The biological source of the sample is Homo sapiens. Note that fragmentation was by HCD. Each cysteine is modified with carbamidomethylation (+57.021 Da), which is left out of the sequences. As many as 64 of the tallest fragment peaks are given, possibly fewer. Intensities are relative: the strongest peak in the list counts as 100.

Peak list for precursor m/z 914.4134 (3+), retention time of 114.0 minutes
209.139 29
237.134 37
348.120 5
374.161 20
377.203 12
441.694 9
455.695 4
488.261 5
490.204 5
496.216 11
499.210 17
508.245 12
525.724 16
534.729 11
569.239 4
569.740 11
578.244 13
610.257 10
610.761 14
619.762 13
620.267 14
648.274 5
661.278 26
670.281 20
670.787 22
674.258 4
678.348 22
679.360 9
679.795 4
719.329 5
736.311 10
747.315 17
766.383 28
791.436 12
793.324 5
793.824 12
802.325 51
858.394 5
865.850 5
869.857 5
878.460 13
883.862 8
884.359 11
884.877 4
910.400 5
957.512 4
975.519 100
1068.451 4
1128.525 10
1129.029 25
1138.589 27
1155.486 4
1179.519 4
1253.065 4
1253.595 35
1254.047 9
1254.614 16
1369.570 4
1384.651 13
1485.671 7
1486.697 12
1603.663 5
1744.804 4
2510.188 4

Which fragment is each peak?
377.203 = y3+ +TEK; 508.245 = y4+ +M; 678.348 = y6+ +GL; 791.436 = y7+ +L; 878.460 = y8+ +S; 975.519 = y9+ +P; 488.261 = y9++; 1138.589 = y10+ +Y; 1253.595 = y11+ +D; 1384.651 = y12+ +M; 1744.804 = y16+; 1253.065 = y23++; 237.134 = b2+ +HV; 496.216 = b5+ +GSD; 610.257 = b6+ +N; 747.315 = b7+ +H; 374.161 = b7++; 455.695 = b8++ +Y; 499.210 = b9++ +S; 1068.451 = b10+ +A; 534.729 = b10++; 1155.486 = b11+ +S; 578.244 = b11++; 1603.663 = b15+; 802.325 = b15++; 883.862 = b16++ +Y; 957.512 = y9-H2O+; 490.204 = b9-H2O++; 525.724 = b10-H2O++; 569.239 = b11-H2O++; 569.740 = b11-NH3++; 619.762 = b12-H2O++; 670.281 = b13-H2O++; 670.787 = b13-NH3++; 736.311 = b14-NH3++; 793.324 = b15-H2O++; 793.824 = b15-NH3++; 209.139 = a2+; 348.120 = int. TMD; 620.267 = b12-H2O++ isotope; 884.359 = b16++ isotope

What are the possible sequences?
HVGSDNHYSASTTMDYPSLGLMTEK [0.99]

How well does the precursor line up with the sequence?
The m/z calculates to 914.4109, so the error is +2.7 ppm.

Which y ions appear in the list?
y3, y4, y6, y7, y8, y9, y10, y11, y12, y16 and y23.

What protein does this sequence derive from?
Integrin beta-3 (ITGB3, P05106), residues 300 to 324.